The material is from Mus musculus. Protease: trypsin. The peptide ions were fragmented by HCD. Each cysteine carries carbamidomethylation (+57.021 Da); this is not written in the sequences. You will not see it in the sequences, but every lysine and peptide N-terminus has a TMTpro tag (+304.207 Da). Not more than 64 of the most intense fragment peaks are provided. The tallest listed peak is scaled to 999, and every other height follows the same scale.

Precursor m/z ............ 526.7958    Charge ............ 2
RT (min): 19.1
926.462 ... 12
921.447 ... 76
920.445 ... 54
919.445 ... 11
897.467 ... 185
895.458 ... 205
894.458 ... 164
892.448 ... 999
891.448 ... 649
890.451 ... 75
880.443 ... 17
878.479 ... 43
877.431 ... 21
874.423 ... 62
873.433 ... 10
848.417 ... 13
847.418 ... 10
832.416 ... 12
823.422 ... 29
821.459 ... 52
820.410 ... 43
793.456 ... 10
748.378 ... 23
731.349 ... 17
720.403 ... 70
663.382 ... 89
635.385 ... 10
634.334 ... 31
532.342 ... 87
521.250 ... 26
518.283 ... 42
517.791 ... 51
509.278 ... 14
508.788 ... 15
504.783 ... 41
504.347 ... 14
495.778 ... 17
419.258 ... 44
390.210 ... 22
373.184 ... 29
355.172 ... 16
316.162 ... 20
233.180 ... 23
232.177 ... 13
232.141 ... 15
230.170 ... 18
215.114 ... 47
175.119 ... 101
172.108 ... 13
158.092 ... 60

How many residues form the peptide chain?
Number of residues: 7.

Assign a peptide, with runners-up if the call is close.
NLMGTGR (99%)

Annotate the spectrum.
y1-NH3 158.092
y1 175.119
y2-NH3 215.114
y2 232.141
y3-NH3 316.162
y4-NH3 373.184
y4 390.210
b1 419.258
a2 504.347
prec-H2O^2 517.791
prec-NH3^2 518.283
y5 521.250
b2 532.342
y6 634.334
a3 635.385
b3 663.382
b4 720.403
a5 793.456
b5 821.459
b6 878.479

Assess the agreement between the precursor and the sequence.
theoretical_mz=526.7957; error=+0.1 ppm.